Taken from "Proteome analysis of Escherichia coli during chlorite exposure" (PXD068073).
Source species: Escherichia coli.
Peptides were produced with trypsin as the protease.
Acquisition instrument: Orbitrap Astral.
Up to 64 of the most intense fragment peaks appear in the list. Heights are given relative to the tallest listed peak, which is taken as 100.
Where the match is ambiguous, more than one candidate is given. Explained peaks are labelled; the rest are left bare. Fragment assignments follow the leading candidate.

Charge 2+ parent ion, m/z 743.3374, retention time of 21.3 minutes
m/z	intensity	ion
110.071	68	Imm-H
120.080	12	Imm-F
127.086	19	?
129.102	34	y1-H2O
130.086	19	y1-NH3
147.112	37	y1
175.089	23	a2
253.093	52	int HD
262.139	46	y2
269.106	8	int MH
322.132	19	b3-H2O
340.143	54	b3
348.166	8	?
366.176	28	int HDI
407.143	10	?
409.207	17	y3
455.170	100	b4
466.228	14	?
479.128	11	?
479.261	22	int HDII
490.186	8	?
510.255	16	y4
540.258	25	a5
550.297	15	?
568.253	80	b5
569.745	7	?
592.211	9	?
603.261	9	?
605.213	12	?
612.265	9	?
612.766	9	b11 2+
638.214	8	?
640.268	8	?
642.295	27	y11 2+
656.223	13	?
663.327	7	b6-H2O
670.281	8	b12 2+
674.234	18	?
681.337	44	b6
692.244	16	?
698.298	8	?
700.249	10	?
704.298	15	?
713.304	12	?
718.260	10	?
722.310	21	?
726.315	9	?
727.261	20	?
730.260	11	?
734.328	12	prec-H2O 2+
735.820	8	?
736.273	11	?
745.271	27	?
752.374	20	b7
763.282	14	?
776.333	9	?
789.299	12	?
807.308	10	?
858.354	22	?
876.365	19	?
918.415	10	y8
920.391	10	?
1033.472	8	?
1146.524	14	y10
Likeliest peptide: AMHDIIASDTFDK + a sodium ion in place of a proton (+21.982 Da) (site open)
Estimated probability: 90%
Organism: Escherichia coli